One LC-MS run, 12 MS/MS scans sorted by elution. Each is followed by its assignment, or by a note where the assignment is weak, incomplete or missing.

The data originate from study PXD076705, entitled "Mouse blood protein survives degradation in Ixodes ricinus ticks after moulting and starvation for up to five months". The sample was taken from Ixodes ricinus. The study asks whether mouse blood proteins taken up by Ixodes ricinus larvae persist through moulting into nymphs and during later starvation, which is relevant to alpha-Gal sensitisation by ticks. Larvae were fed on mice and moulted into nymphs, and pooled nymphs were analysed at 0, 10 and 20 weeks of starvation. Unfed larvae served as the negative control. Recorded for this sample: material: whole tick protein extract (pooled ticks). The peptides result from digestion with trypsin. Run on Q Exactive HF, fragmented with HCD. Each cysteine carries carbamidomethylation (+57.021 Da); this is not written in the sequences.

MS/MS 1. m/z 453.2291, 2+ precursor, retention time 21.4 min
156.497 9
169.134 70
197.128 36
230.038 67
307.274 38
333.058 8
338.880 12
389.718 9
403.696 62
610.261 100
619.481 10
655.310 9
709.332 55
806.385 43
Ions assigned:
610.261  y5
709.332  y6
806.385  y7
403.696  y7++
197.128  b2
169.134  a2
Peptide call: VPVSCTSR
Probability: 0.90
Also possible: nothing close
Calculated monoisotopic mass: 904.4437 Da | Intensity explained: 69%

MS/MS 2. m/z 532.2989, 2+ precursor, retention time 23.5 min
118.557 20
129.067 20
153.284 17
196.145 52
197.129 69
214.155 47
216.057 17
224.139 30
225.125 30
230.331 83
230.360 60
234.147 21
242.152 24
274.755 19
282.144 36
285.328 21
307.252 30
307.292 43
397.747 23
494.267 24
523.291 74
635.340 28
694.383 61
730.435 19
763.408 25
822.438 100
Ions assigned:
694.383  y7
822.438  y9
242.152  b2
224.139  b2-H2O
225.125  b2-NH3
282.144  b3-NH3
214.155  a2
523.291  precursor-H2O++
129.067  internal GA
Peptide call: QLGAGGFKSKA
Probability: 0.60
Also possible: nothing close

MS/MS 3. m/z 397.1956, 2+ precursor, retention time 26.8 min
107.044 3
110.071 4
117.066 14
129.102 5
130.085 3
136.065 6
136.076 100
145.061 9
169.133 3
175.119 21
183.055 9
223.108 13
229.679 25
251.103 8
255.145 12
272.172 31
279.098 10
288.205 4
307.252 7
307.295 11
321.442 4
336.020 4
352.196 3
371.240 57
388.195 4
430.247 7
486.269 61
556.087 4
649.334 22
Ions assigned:
175.119  y1
272.172  y2
371.240  y3
486.269  y4
649.334  y5
145.061  b2
255.145  y2-NH3
117.066  a2
388.195  precursor-H2O++
223.108  internal SY-CO
251.103  internal SY
279.098  internal YD
136.076  Imm-Y
Peptide call: GSYDVPR
Probability: 0.99
Also possible: nothing close
Calculated monoisotopic mass: 792.3766 Da | Intensity explained: 78%

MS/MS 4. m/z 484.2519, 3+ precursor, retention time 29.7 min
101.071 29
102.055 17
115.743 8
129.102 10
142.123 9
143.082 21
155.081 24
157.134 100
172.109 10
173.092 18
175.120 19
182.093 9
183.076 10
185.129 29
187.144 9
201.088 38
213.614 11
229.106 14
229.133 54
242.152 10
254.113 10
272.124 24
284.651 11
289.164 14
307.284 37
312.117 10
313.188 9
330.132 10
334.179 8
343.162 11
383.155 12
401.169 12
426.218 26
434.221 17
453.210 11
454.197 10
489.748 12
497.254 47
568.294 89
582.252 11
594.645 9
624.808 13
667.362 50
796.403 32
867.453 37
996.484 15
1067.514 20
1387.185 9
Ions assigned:
175.120  y1
289.164  y2
426.218  y3
213.614  y3++
497.254  y4
568.294  y5
284.651  y5++
667.362  y6
334.179  y6++
796.403  y7
867.453  y8
434.221  y8++
996.484  y9
1067.514  y10
185.129  b2
313.188  b3
489.748  y9-H2O++
624.808  y12-H2O++
157.134  a2
143.082  internal AA
173.092  internal AE-CO
183.076  internal AE-H2O
201.088  internal AE
242.152  internal LQ
254.113  internal AAE-H2O
272.124  internal AAE
312.117  internal EAE-H2O
330.132  internal EAE
343.162  internal AAEA
401.169  internal AEAE
101.071  Imm-Q
102.055  Imm-E
Peptide call: ALQAAEAEVAAHNR
Probability: 0.99
Also possible: nothing close
Calculated monoisotopic mass: 1449.7324 Da | Intensity explained: 76%

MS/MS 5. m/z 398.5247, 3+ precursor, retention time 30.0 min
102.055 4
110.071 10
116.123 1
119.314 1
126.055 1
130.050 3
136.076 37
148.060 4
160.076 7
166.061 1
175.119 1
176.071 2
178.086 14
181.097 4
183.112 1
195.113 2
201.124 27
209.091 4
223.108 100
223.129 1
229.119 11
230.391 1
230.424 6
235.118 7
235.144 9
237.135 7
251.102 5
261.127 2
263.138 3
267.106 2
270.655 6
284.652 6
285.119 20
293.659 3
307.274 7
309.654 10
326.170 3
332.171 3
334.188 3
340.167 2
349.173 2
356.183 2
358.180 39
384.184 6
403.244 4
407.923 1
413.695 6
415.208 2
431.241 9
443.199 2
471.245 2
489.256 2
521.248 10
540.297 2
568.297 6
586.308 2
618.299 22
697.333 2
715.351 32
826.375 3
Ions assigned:
148.060  y1
285.119  y2
384.184  y3
521.248  y4
261.127  y4++
618.299  y5
309.654  y5++
715.351  y6
358.180  y6++
251.102  b2
130.050  y1-H2O
267.106  y2-H2O
697.333  y6-H2O
349.173  y6-H2O++
826.375  y7-H2O
413.695  y7-H2O++
223.108  a2
195.113  internal PP
201.124  internal VE-CO
229.119  internal VE
235.118  internal PH
235.144  internal YV-CO
237.135  internal HV
263.138  internal YV
326.170  internal VEP
332.171  internal PPH
334.188  internal PHV
431.241  internal PPHV
471.245  internal PHVH
568.297  internal PPHVH
102.055  Imm-E
110.071  Imm-H
136.076  Imm-Y
Peptide call: SYVEPPHVHE
Probability: 0.99
Also possible: nothing close
Calculated monoisotopic mass: 1192.5513 Da | Intensity explained: 82%

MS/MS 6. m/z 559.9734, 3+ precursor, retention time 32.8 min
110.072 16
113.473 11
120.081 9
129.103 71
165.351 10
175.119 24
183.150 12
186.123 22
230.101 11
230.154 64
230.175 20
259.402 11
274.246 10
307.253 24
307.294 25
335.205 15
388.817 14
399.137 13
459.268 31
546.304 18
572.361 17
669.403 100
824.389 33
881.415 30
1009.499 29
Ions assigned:
175.119  y1
459.268  y4
669.403  y6
335.205  y6++
824.389  b7
881.415  b8
1009.499  b9
186.123  internal GK
Peptide call: (-17.03)-QIRENAEGKPLGINR
Probability: 0.90
Also possible: nothing close
Calculated monoisotopic mass: 1676.8958 Da | Intensity explained: 44%

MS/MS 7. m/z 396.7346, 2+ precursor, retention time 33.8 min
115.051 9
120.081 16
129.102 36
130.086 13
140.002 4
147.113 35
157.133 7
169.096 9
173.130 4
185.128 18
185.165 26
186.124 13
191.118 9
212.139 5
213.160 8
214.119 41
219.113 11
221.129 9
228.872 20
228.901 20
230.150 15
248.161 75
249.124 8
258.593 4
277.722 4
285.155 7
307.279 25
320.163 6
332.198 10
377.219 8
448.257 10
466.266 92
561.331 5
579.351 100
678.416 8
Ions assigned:
147.113  y1
248.161  y2
466.266  y4
579.351  y5
678.416  y6
115.051  b2
214.119  b3
129.102  y1-H2O
130.086  y1-NH3
230.150  y2-H2O
377.219  y3-H2O
448.257  y4-H2O
186.124  a3
157.133  internal IA-CO
185.128  internal IA
185.165  internal VI-CO
191.118  internal AF-CO
213.160  internal VI
219.113  internal AF
221.129  internal FT-CO
249.124  internal FT
320.163  internal AFT
332.198  internal IAF
120.081  Imm-F
Peptide call: GGVIAFTK
Probability: 0.98
Also possible: nothing close
Calculated monoisotopic mass: 791.4541 Da | Intensity explained: 84%

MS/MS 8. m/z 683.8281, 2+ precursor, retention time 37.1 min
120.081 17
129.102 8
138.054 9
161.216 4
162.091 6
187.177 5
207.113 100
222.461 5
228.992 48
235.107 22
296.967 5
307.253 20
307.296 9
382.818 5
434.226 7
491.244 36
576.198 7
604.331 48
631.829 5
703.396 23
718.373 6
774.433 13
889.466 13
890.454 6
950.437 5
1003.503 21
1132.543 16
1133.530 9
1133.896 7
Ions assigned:
434.226  y4
491.244  y5
604.331  y6
703.396  y7
774.433  y8
889.466  y9
1003.503  y10
1132.543  y11
235.107  b2
129.102  y1-H2O
207.113  a2
120.081  Imm-F
Peptide call: SFENDAVLGGTEK
Probability: 0.99
Also possible: nothing close
Calculated monoisotopic mass: 1365.6412 Da | Intensity explained: 67%

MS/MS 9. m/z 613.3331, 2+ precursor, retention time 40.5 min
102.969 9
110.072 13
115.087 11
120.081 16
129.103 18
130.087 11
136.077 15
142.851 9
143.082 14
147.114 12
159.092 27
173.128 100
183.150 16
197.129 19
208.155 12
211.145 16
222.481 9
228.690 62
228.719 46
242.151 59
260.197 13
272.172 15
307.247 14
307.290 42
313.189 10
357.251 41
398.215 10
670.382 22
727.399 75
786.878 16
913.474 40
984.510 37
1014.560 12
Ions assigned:
147.114  y1
260.197  y2
357.251  y3
670.382  y6
727.399  y7
913.474  y8
984.510  y9
143.082  b2
242.151  b3
313.189  b4
129.103  y1-H2O
130.087  y1-NH3
115.087  a2
183.150  internal PL-CO
211.145  internal PL
159.092  Imm-W
Peptide call: AAVAWGPSEPLK
Probability: 0.99
Also possible: nothing close
Calculated monoisotopic mass: 1224.6503 Da | Intensity explained: 50%

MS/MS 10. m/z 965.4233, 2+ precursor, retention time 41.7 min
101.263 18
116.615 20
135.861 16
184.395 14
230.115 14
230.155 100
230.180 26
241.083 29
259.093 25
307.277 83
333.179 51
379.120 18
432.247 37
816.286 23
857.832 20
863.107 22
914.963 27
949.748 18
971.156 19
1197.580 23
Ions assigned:
333.179  y3
432.247  y4
1197.580  y10
259.093  b2
241.083  b2-H2O
Peptide call: EESSEGNCDTLYIVGEK
Probability: 0.90
Also possible: nothing close
Calculated monoisotopic mass: 1928.8310 Da | Intensity explained: 27%

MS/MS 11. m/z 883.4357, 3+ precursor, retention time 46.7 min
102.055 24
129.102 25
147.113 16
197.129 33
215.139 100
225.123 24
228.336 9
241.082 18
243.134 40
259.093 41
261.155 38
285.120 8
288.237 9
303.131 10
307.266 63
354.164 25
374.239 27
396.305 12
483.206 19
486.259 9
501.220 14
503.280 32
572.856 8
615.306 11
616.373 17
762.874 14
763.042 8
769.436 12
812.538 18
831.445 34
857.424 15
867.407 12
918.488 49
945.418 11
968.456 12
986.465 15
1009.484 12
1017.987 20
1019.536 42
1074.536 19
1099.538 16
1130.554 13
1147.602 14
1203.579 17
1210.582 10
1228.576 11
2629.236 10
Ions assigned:
147.113  y1
261.155  y2
374.239  y3
503.280  y4
616.373  y5
831.445  y7
918.488  y8
1019.536  y9
1147.602  y11
1017.987  y19++
1074.536  y20++
1203.579  y22++
243.134  b2
501.220  b4
986.465  b8
129.102  y1-H2O
486.259  y4-NH3
1130.554  y11-NH3
1009.484  y19-NH3++
225.123  b2-H2O
354.164  b3-H2O
483.206  b4-H2O
968.456  b8-H2O
1210.582  b10-H2O
102.055  a1
215.139  a2
241.082  internal EE-H2O
259.093  internal EE
285.120  internal SSQ-H2O
303.131  internal SSQ
Peptide call: EIEELSERLEESGGATSSQIELNK
Probability: 0.99
Also possible: nothing close
Calculated monoisotopic mass: 2647.2824 Da | Intensity explained: 73%

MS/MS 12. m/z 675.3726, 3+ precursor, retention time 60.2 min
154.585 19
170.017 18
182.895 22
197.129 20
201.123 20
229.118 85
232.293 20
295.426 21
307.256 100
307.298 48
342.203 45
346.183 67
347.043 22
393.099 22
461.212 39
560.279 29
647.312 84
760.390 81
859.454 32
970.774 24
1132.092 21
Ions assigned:
346.183  y3
461.212  y4
560.279  y5
647.312  y6
760.390  y7
859.454  y8
229.118  b2
342.203  b3
201.123  a2
197.129  internal PV
Peptide call: VELLPVAADSGLVLSVDGNR
Probability: 0.90
Also possible: nothing close
Calculated monoisotopic mass: 2023.0950 Da | Intensity explained: 60%